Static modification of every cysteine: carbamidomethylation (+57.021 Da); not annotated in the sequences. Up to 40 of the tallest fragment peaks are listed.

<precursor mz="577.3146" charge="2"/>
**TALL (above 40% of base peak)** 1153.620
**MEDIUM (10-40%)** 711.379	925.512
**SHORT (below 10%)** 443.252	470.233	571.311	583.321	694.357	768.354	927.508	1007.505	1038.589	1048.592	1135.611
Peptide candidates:
  DIK[hydroxyisobutyryl]QLDHAK (0.90)
Chemical formula: C50H84N14O17; Monoisotopic mass: 1152.6139 Da; Explained intensity: 95%; Cleavages seen: 6 of 8; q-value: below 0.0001; Species: Mus musculus; Order not fixed by the main ion series: D6-A8
Explained peaks: {"y4": 470.23, "y5": 583.32, "y6": 711.38, "y7": 925.51, "y8": 1038.59, "b3": 443.25, "b4": 571.31, "b8": 1007.51, "y6-NH3": 694.36, "prec": 1153.62}

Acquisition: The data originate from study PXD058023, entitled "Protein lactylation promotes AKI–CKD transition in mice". Species: Mus musculus. Sample conditions: material: kidney. For digestion, trypsin was used. Acquisition was done on timsTOF Pro. The software merged each recognised isotope cluster into one peak at charge 1.